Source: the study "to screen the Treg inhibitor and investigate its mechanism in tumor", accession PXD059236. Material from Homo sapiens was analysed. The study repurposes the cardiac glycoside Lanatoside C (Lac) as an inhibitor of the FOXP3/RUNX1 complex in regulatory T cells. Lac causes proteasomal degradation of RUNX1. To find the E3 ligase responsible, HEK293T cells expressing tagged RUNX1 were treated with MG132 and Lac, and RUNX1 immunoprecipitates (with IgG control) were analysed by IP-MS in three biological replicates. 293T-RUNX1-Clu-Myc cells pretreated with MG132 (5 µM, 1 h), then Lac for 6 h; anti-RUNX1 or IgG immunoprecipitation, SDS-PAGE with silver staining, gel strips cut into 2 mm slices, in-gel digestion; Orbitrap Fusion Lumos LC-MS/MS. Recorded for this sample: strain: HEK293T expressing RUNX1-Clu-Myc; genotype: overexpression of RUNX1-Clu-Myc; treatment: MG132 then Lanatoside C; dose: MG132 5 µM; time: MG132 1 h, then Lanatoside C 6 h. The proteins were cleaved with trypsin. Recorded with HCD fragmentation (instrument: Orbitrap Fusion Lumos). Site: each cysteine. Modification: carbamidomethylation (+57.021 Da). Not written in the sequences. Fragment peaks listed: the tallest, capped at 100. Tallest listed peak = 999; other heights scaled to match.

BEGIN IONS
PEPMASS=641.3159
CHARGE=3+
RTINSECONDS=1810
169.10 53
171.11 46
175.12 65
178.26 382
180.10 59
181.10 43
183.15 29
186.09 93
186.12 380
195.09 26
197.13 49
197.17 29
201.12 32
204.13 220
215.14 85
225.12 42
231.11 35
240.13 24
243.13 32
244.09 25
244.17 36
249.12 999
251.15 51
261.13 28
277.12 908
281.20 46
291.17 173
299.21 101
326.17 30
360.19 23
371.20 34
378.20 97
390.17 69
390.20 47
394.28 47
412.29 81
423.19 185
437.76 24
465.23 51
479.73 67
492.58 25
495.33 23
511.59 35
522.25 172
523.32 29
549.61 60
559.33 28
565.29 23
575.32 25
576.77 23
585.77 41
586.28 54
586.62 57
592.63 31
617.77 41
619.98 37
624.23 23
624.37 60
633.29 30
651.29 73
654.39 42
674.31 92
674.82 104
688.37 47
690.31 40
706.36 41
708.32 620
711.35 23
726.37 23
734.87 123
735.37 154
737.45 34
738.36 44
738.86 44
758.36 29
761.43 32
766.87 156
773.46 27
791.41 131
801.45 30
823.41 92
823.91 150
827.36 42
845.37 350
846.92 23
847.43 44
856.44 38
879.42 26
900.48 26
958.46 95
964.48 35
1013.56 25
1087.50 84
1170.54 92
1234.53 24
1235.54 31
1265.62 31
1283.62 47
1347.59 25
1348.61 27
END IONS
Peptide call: FELGKLM(ox)ELHGEGSSSGK
Confidence: 0.99
Mods: oxidation on M7
Formula: C82H132N22O29S
Matched intensity: 78%
Backbone bonds with an ion: 15 of 17
Protein: Small ribosomal subunit protein eS1 (RPS3A, P61247)
Residues: 223-240
Precursor neutral mass: 1920.926 Da
What each peak is: a2 (249.12), b2 (277.12), y8 (708.32), y2-H2O (186.12), y9 (845.37), y2 (204.13), y9^2 (423.19), y3 (291.17), y6 (522.25), y15^2 (766.87), y15-CH4SO^2+i (735.37), y16^2+i (823.91), y16-CH4SO^2 (791.41), y15-CH4SO^2 (734.87), y13^2+i (674.82), internal-LGK (299.21), y4 (378.20), y10 (958.46), y12-CH4SO (1170.54), y13^2 (674.31), y16^2 (823.41), internal-EL-CO (215.14), y11 (1087.50), internal-LGKL (412.29), y7 (651.29), internal-LM(ox)E (390.17), y10^2 (479.73), internal-LH (251.15), y5 (465.23), b3 (390.20), y13-CH4SO (1283.62), internal-LG (171.11), y14^2+i (738.86), y14^2 (738.36), y9-H2O (827.36), internal-EL-H2O (225.12), y12^2 (617.77), y12-CH4SO^2 (585.77), y14-CH4SO^2 (706.36), y8-H2O (690.31), prec-CH4SO^3 (619.98), b8 (964.48), y15^3 (511.59), internal-EL (243.13), y12+i (1235.54), y7-H2O (633.29), y15-NH3^2 (758.36), internal-LM(ox) (261.13), internal-HG (195.09), b17-H2O^2 (879.42), b8-CH4SO (900.48), b9-CH4SO (1013.56), b5 (575.32), internal-GEG (244.09), y12 (1234.53), y4-H2O (360.19)